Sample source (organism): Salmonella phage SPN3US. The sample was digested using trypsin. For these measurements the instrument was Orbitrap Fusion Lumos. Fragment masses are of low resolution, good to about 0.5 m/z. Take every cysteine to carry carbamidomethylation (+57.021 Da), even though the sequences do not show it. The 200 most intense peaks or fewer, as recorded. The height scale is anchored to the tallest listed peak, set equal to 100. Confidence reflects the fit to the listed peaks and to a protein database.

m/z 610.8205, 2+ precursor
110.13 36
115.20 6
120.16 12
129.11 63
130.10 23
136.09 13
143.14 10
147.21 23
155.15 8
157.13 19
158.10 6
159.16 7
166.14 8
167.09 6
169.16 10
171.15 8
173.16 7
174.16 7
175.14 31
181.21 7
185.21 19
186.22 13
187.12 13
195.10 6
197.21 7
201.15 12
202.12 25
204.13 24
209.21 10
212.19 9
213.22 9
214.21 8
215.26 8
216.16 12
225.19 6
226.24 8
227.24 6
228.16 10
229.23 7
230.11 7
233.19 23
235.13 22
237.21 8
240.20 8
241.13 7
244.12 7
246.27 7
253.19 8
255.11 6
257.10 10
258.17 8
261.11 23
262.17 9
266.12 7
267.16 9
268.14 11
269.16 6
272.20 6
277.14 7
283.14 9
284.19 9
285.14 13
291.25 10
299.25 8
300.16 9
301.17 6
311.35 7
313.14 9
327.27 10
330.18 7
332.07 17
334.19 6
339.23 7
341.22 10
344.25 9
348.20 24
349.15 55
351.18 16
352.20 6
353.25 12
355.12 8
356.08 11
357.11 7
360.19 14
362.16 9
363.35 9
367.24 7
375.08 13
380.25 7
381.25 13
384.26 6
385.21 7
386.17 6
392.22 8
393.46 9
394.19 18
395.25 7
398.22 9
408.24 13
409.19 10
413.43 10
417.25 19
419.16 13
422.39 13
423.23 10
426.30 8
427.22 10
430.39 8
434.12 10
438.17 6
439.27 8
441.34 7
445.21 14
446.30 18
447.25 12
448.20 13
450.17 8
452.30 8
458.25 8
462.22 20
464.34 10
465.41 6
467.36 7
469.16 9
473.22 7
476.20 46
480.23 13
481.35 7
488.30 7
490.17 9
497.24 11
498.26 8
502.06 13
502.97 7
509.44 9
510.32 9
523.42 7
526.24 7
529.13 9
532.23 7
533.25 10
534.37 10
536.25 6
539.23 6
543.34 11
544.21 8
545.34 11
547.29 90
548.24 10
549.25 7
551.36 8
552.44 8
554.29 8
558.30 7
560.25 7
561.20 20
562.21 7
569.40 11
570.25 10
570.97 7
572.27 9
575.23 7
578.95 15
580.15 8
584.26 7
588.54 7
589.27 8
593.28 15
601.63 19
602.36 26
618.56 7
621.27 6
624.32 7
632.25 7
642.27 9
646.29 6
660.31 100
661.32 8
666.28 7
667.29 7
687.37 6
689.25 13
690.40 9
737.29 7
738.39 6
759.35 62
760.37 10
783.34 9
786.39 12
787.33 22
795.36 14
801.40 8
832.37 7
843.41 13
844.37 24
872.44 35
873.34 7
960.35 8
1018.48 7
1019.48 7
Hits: {"SNM[Oxidation]LVLAGAGSGK": "very high, 99%"}
Modified residues: oxidation on M3; Molecular formula: C50H89N15O18S; Calculated mass: 1219.6231 Da; Error: +2.8 ppm; Bonds covered: 11 of 12; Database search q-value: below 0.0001; Order taken from the database: S1-N2
Peaks accounted for:
  129.11 y1-H2O
  147.21 y1
  202.12 b2
  204.13 y2
  291.25 y3
  330.18 y4-H2O
  332.07 b3-NH3
  348.20 y4
  349.15 b3
  419.16 y5
  445.21 b4-NH3
  458.25 y6-H2O
  462.22 b4
  476.20 y6
  533.25 a5
  543.34 b5-H2O
  547.29 y7
  548.24 y7+i
  561.20 b5
  562.21 b5+i
  660.31 y8
  661.32 y8+i
  759.35 y9
  760.37 y9+i
  872.44 y10
  1019.48 y11